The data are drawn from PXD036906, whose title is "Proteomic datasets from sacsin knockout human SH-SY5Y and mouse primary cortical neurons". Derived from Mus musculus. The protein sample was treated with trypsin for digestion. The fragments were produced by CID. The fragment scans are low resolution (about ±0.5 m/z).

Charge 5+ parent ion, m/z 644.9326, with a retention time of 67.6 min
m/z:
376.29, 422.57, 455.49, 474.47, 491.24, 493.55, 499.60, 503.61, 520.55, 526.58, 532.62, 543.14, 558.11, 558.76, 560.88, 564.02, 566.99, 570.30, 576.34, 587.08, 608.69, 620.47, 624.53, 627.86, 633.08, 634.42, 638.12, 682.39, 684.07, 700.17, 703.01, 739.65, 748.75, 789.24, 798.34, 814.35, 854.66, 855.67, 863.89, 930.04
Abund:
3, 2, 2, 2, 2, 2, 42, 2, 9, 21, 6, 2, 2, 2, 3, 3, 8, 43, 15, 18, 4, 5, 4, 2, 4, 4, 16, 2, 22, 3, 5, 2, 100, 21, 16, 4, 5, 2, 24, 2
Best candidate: [+229.1629]-DGRDHIIEVVGSSMPLIGDHQDEDK[+229.1629] (confidence 99%)
PTMs: a TMT 6/10/11-plex tag on the N-terminus and a TMT 6/10/11-plex tag on K25; Chemical formula: C131[13C]8H224N36[15N]2O47S; Precursor error: +0.9 ppm; Bonds covered: 6 of 24; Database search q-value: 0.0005; Organism: Mus musculus; Precursor neutral mass: 3219.627 Da
Ion assignments: {"y1": 376.29, "b14+++": 576.34, "y8++": 587.08, "y3": 620.47, "b9++": 633.08, "b17+++": 684.07, "y11++": 748.75, "b13-H2O++": 789.24, "b13++": 798.34, "b14++": 863.89}